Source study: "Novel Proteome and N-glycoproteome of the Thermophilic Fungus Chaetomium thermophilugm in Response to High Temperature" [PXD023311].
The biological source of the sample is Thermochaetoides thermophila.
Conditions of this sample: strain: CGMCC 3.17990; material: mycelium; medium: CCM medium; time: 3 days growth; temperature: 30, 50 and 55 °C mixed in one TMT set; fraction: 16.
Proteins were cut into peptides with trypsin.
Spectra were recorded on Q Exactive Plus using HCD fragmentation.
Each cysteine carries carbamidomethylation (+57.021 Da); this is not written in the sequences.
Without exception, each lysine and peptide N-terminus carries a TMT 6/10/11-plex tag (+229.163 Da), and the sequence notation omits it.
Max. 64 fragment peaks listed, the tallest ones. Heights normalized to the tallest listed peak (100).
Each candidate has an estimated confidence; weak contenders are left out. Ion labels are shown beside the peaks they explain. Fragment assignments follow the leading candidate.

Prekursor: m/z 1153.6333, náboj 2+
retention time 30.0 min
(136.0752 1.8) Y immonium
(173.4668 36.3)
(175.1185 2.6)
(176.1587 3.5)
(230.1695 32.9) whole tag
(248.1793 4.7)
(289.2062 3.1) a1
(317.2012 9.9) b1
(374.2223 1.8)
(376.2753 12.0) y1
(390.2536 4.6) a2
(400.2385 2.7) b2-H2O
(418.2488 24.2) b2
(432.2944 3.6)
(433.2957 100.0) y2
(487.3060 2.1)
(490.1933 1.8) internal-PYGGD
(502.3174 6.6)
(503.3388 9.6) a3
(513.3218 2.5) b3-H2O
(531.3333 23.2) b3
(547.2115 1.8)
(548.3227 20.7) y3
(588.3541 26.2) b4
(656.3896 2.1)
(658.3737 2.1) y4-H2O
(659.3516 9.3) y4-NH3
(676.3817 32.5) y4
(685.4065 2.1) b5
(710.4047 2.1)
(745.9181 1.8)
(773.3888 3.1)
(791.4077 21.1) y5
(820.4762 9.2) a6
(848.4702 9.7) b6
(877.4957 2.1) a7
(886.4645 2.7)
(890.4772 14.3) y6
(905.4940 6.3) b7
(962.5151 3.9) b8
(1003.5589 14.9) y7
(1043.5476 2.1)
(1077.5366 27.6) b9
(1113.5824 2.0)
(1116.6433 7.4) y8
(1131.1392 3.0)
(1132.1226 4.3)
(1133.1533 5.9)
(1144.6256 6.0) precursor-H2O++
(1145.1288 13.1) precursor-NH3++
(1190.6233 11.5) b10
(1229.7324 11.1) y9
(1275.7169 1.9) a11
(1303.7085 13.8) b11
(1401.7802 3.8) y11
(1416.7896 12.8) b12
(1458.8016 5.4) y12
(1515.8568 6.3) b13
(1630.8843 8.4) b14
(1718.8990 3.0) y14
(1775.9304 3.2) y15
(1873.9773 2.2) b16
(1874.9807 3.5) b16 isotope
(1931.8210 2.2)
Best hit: STLGPYGGDLLLVDQN(+0.98)GK
Conf.: very strong
Bonds covered: 17 of 17
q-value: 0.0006
Source protein: T-complex protein 1 subunit eta (CTHT_0018870, G0S2X8)
Species: Chaetomium thermophilum
Neutral mass: 2305.252 Da
Order not fixed by the main ion series: none